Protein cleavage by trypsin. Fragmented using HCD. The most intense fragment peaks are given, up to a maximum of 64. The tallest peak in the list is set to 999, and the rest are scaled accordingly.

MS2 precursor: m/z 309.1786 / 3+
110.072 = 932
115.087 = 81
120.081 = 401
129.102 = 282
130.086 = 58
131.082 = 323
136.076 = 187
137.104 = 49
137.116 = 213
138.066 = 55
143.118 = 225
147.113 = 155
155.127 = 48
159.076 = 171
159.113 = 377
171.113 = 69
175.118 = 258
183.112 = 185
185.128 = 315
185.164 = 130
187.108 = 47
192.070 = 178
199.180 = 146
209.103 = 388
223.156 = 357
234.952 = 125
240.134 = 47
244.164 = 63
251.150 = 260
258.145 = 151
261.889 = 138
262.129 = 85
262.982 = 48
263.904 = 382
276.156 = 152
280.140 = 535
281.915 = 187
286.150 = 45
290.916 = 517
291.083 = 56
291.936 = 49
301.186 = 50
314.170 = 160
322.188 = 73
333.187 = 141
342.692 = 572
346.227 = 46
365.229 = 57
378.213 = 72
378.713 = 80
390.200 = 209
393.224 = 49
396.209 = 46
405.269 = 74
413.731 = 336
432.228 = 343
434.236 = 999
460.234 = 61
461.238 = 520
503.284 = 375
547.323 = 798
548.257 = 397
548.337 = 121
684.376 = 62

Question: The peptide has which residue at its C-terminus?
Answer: R (arginine).

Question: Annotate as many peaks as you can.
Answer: 175.12: y1, 333.19: y3, 434.24: y4, 547.32: y5, 684.38: y6, 342.69: y6++, 378.21: y7++, 413.73: y8++, 276.16: y8+++, 171.11: b2, 143.12: a2, 280.14: internal AAH, 322.19: internal AHI, 393.22: internal AAHI, 110.07: imm H

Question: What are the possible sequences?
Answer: VAAHITGTR (99%)